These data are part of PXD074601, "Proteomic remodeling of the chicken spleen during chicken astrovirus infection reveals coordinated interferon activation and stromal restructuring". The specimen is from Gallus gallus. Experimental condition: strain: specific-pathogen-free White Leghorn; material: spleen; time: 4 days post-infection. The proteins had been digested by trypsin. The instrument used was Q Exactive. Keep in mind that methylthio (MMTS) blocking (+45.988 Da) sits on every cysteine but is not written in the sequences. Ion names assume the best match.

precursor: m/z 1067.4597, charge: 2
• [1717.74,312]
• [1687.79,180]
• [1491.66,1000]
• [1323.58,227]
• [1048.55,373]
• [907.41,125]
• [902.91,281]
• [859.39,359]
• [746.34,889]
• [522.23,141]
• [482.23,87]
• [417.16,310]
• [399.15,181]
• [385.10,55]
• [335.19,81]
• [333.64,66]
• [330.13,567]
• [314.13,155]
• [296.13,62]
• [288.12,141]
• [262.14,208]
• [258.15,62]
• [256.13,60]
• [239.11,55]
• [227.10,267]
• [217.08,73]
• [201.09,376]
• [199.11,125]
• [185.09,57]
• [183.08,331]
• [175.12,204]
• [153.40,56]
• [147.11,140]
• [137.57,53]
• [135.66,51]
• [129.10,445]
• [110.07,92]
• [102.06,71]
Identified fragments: 147.11 y1 +K; 262.14 y2 +D; 522.23 y4 +ME; 907.41 y7 +QKE; 1323.58 y11; 1491.66 y13 +PA; 746.34 y13²⁺; 1717.74 y15 +PE; 859.39 y15²⁺; 902.91 y16²⁺ +S; 201.09 b2 +[+42.0106]-SA; 330.13 b3 +E; 417.16 b4 +S; 129.10 y1-H2O; 183.08 b2-H2O; 399.15 b4-H2O; 102.06 a1; 185.09 internal SP; 199.11 internal PE-CO; 217.08 internal ES; 227.10 internal PE; 256.13 internal PAS; 258.15 internal KE; 288.12 internal AES; 296.13 internal ESP-H2O; 314.13 internal ESP; 482.23 internal PEPAS
Hits:
1) [+42.0106]-SAESPEPASAEEQKEMEDK	firm
PTMs: acetylation on the N-terminus; Calculated mass: 2132.9056 Da; Intensity explained: 85%; Bond coverage: 9 of 18; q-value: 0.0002; Observed mass: 2132.905 Da